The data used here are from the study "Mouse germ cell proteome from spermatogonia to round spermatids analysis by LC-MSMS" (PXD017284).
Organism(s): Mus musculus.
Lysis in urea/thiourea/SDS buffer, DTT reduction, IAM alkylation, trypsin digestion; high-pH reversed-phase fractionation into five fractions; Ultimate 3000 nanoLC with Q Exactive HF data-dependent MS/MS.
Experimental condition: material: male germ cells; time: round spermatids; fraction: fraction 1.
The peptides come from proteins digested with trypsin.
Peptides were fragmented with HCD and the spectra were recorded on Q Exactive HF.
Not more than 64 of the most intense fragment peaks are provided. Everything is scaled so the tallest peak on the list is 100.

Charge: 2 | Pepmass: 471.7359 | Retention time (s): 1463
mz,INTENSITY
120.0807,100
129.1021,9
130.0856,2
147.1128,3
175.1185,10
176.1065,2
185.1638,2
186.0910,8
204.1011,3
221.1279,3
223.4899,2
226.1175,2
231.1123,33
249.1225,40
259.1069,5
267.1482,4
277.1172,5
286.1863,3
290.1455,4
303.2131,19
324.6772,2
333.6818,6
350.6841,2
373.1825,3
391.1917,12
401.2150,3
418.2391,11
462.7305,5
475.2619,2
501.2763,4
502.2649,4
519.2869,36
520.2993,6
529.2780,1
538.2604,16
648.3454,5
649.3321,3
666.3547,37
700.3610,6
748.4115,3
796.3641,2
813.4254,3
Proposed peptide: EFFTDRK
Confidence: 99%
Lower-ranked matches: none close
PTMs: none
Chemical formula: C43H63N11O13
Calculated mass: 941.4607 Da
Explained intensity: 72%
Bonds covered: 6 of 6
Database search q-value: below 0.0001
Observed mass: 941.457 Da
Order taken from the database: none
Annotated peaks: 147.1128: y1 +K | 303.2131: y2 +R | 418.2391: y3 +D | 519.2869: y4 +T | 666.3547: y5 +F | 333.6818: y5 2+ | 813.4254: y6 +F | 277.1172: b2 +EF | 796.3641: b6 | 129.1021: y1-H2O | 130.0856: y1-NH3 | 286.1863: y2-NH3 | 401.2150: y3-NH3 | 501.2763: y4-H2O | 502.2649: y4-NH3 | 648.3454: y5-H2O | 649.3321: y5-NH3 | 324.6772: y5-H2O 2+ | 259.1069: b2-H2O | 249.1225: a2 | 462.7305: parent-H2O 2+ | 373.1825: int TDR | 120.0807: immonium F